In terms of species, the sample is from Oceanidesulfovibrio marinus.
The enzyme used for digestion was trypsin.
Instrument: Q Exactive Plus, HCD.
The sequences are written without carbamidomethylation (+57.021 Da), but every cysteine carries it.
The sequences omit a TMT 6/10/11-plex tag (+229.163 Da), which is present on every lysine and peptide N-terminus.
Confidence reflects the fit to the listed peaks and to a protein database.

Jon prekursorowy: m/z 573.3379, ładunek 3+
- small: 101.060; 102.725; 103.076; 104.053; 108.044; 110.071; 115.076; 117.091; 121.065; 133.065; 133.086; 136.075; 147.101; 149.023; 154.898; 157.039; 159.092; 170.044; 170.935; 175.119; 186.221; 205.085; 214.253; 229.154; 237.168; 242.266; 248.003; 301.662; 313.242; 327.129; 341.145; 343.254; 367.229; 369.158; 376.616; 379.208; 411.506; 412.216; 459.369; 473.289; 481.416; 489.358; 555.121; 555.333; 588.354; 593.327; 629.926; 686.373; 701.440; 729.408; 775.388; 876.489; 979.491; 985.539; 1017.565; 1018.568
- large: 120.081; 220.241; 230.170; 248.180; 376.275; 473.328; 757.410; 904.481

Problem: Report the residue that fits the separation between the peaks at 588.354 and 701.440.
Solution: The gap comes to 113.086. The residue that fits is leucine or isoleucine (L/I), residue mass 113.084.

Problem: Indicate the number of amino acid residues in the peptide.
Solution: 11 residues long.

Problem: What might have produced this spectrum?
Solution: LPDMAFIIDPK
Match confidence: very high

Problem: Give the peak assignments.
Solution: y2 (473.328); Imm-F (120.081); b5 (757.410); y1 (376.275); intact tag (230.170); b6 (904.481); y2^2+ (237.168); b1 (343.254); y3 (588.354); b4 (686.373); b3 (555.333); Imm-M (104.053); y4 (701.440); b7 isotope (1018.568); a6 (876.489); b7 (1017.565)

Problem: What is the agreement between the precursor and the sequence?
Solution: Error in ppm: +1.7 (calculated m/z 573.3369).

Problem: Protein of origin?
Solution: Small ribosomal subunit protein uS2 (rpsB, A0A6P1ZKW0), residues 157 to 167.